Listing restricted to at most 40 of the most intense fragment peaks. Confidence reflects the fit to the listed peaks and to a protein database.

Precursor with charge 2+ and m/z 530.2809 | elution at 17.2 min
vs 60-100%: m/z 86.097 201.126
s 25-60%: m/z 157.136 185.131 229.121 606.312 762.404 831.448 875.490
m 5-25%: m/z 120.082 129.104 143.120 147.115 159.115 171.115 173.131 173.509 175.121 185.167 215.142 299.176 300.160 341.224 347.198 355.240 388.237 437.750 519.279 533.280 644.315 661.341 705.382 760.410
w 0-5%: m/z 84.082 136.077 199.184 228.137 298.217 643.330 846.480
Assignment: DLAVQWAEK
Match probability: 99%
Modified residues: none
Theoretical neutral mass: 1058.5397 Da
Matched intensity: 64%
Backbone bonds with an ion: 6 of 8
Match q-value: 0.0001
Protein match: Arginine--tRNA ligase, cytoplasmic (YDR341C, Q05506)
Residues: 85-93
Taxon: Saccharomyces cerevisiae
Stretches of unproven order: D1-L2, A7-E8
Fragment ions:
- K-NH3 immonium, 84.082
- L/I immonium, 86.097
- y1-H2O, 129.104
- int(AV-CO), 143.120
- y1, 147.115
- int(LA-CO), 157.136
- int(AV), 171.115
- int(LA), 185.131
- a2, 201.126
- int(VQ), 228.137
- b2, 229.121
- int(AVQ), 299.176
- b3, 300.160
- y3, 347.198
- y4, 533.280
- y5-H2O, 643.330
- y5-NH3, 644.315
- y5, 661.341
- y6, 760.410
- y7, 831.448

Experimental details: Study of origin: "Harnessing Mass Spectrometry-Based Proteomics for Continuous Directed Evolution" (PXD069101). Species of origin: Saccharomyces cerevisiae. The protease here was trypsin. MS/MS fragmentation: HCD.